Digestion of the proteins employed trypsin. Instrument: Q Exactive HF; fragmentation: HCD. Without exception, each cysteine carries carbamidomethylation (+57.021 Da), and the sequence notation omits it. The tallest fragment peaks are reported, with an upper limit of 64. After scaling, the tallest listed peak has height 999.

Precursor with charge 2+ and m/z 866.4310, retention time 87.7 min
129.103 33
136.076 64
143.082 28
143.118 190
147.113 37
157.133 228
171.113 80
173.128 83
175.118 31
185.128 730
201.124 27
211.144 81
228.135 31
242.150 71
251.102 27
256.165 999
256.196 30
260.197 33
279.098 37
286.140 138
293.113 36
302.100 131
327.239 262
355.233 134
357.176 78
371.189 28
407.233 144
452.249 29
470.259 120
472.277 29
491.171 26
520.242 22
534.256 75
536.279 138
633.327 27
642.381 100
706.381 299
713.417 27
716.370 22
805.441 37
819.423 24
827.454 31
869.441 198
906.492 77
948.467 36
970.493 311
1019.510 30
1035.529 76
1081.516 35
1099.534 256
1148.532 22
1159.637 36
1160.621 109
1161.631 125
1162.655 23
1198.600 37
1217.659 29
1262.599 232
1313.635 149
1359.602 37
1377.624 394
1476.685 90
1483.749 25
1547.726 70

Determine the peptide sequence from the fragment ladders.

The precursor ion at m/z 866.4310 carries charge 2+, so its neutral mass is 1730.847 Da.

The y-ion series, read from the C-terminus, with a start of 19.018 (water plus a proton):
y1 147.113: +128.095 = K
y2 260.197: +113.084 = L/I
y3 407.233: +147.036 = M(+15.99)
y4 536.279: +129.046 = E
y6 706.381: +170.102 = a gap that could be A + V, or G + L/I
y7 869.441: +163.060 = Y
y8 970.493: +101.052 = T
y9 1099.534: +129.041 = E
y10 1262.599: +163.065 = Y
y11 1377.624: +115.025 = D
y12 1476.685: +99.061 = V
y13 1547.726: +71.041 = A
What is left from the last y ion to MH+: 184.13 = a gap that could be A + L/I

Beginning at a proton (1.007), read the b ions from the N-terminus:
b2 185.128: +184.121 = a gap that could be A + L/I
b3 256.165: +71.037 = A
b4 355.233: +99.068 = V
b5 470.259: +115.026 = D
b6 633.327: +163.068 = Y

From these steps alone: <gap 184.121>AVDYETY<gap 170.102>EM[Oxidation]LK. Read L as L or I.

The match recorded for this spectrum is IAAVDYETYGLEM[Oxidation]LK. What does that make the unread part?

- IA: calculated 184.121, observed 184.121
- GL: calculated 170.106, observed 170.102
Its calculated mass is 1730.844 Da, and the precursor gives 1730.847.

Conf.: secure
Peaks accounted for: 129.10 [y1-18] | 136.08 [imm. Y] | 143.08 [internal AA] | 143.12 [internal AV-28] | 147.11 [y1] | 157.13 [a2] | 171.11 [internal AV] | 185.13 [b2] | 242.15 [internal AAV] | 251.10 [internal DY-28] | 256.17 [b3] | 260.20 [y2] | 279.10 [internal DY] | 286.14 [internal AVD] | 293.11 [internal YE] | 327.24 [a4] | 355.23 [b4] | 357.18 [internal AAVD] | 407.23 [y3] | 452.25 [b5-18] | 470.26 [b5] | 472.28 [y4-64] | 536.28 [y4] | 633.33 [b6] | 642.38 [y6-64] | 706.38 [y6] | 805.44 [y7-64] | 869.44 [y7] | 906.49 [y8-64] | 970.49 [y8] | 1035.53 [y9-64] | 1081.52 [y9-18] | 1099.53 [y9] | 1198.60 [y10-64] | 1262.60 [y10] | 1359.60 [y11-18] | 1377.62 [y11] | 1476.69 [y12] | 1547.73 [y13]